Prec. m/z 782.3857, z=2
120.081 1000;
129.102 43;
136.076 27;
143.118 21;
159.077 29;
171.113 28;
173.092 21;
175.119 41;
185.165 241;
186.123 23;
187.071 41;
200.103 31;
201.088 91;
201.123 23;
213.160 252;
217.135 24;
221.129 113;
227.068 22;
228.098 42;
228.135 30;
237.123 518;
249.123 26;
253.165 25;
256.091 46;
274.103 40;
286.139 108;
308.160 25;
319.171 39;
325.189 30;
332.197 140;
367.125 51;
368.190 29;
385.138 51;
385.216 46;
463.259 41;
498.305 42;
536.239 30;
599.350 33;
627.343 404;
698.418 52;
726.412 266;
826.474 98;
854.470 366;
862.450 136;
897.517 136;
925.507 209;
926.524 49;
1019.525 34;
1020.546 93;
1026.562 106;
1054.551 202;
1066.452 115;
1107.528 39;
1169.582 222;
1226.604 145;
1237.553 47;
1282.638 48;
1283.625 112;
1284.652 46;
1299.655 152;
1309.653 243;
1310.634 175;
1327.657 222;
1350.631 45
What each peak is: [(120.081, "immonium F"), (237.123, "y2"), (627.343, "b5"), (854.470, "b7"), (726.412, "b6"), (1309.653, "b12-H2O"), (1169.582, "b10"), (1327.657, "b12"), (925.507, "b8"), (1054.551, "b9"), (1310.634, "b12-NH3"), (1299.655, "a12"), (1226.604, "b11"), (897.517, "a8"), (1066.452, "y10"), (221.129, "internal-TF-CO"), (1026.562, "a9"), (826.474, "a7"), (201.088, "internal-AE"), (698.418, "a6"), (256.091, "internal-DGT-H2O"), (385.216, "b3"), (498.305, "b4"), (463.259, "b8^2"), (274.103, "internal-DGT"), (599.350, "a5"), (200.103, "internal-QA"), (228.135, "internal-VQ"), (368.190, "b3-NH3"), (159.077, "internal-GT"), (249.123, "internal-TF"), (253.165, "b2-NH3"), (173.092, "internal-AE-CO")]
Proposed peptide: LRDLEVQAEDGTFA [0.99]
Error: -0.5 ppm; Cleavages seen: 10 of 13; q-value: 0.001; Measured neutral mass: 1562.757 Da; Specificity: one end was not made by the enzyme; Order not shown by the fragments: L1-D3, F13-A14

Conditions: Peptides were produced with trypsin as the protease. Spectra from Q Exactive.